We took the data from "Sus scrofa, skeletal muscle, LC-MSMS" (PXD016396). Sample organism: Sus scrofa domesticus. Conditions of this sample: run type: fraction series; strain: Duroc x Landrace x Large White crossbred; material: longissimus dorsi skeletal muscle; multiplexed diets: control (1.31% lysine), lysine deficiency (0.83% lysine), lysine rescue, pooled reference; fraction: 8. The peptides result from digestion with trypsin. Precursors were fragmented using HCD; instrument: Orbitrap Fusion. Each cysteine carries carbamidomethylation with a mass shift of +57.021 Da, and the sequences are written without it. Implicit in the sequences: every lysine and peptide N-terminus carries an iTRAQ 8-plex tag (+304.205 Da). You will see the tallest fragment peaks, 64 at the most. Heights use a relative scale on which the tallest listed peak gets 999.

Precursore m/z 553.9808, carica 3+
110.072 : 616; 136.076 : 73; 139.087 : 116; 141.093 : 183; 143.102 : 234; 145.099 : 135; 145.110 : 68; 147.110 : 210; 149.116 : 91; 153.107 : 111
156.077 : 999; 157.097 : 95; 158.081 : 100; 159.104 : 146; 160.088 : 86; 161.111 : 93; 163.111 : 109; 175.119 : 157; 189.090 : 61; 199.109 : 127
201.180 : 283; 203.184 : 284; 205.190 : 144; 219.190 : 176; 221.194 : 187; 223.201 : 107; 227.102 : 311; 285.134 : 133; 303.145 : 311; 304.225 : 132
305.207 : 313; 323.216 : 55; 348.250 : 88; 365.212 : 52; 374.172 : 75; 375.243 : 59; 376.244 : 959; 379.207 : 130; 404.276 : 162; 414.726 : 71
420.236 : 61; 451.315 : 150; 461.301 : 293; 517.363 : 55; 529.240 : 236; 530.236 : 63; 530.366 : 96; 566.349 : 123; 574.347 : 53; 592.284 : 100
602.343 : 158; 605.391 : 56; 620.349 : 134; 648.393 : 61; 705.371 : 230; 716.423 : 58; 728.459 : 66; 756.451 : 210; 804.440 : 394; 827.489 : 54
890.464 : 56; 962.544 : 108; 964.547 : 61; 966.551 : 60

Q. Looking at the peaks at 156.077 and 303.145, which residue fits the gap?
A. The observed gap, 147.068, agrees with the residue mass of phenylalanine (F), 147.068.

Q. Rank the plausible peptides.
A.
* APEPKPEFH (98%)

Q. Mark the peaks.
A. y1 = 156.077, b1 = 376.244, Imm-H = 110.072, y2 = 303.145, y4 = 529.240, int PEPK = 756.451, b3 = 602.343, y2-H2O = 285.134, b5++ = 566.349, a1 = 348.250, int PEF = 374.172, a3 = 574.347

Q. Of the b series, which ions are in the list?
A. b1, b3 and b5.